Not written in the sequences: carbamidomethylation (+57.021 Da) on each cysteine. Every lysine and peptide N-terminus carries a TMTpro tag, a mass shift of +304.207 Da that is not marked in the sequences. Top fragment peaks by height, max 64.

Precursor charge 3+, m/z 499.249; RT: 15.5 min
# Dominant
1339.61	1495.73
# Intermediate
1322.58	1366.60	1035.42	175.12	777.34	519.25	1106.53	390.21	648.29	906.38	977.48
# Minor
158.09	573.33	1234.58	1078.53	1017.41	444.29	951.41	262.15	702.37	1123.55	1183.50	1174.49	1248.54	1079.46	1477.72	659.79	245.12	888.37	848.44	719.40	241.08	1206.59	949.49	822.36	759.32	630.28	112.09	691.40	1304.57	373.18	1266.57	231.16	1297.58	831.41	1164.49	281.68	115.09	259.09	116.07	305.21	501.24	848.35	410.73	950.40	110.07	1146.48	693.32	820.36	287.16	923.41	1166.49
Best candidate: REEEEEQSR
Probability: 0.99
Other possibilities: -
Modifications: only the fixed ones
Chemical formula: C53[13C]7H99N17[15N]2O25
Protein: Zinc finger protein 318 (Znf318, Q99PP2)
Residues whose order the peaks leave open: none
Assignments:
- 112.09: immonium R-NH3
- 158.09: y_1-NH3
- 175.12: y_1
- 231.16: b_1²⁺
- 245.12: y_2-NH3
- 262.15: y_2
- 287.16: b_2-NH3²⁺
- 305.21: cleaved tag
- 373.18: y_3-NH3
- 390.21: y_3
- 501.24: y_4-H2O
- 519.25: y_4
- 573.33: b_2-NH3
- 630.28: y_5-H2O
- 648.29: y_5
- 691.40: a_3
- 702.37: b_3-NH3
- 719.40: b_3
- 759.32: y_6-H2O
- 777.34: y_6
- 831.41: b_4-NH3
- 848.44: b_4
- 888.37: y_7-H2O
- 906.38: y_7
- 949.49: a_5
- 977.48: b_5
- 1017.41: y_8-H2O
- 1035.42: y_8
- 1078.53: a_6
- 1106.53: b_6
- 1206.59: a_7
- 1234.58: b_7
- 1495.73: precursor

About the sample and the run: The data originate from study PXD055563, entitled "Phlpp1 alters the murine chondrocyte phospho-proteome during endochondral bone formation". Sampled organism(s): Mus musculus. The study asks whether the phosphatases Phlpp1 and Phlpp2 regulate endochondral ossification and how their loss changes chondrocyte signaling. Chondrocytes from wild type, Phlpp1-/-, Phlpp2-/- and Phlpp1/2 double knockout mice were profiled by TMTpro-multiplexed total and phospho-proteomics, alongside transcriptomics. Experimental condition: material: chondrocytes; extract: total protein (unenriched); fraction: 10. The peptides come from proteins digested with trypsin. The mass spectrometer was Orbitrap Fusion Lumos.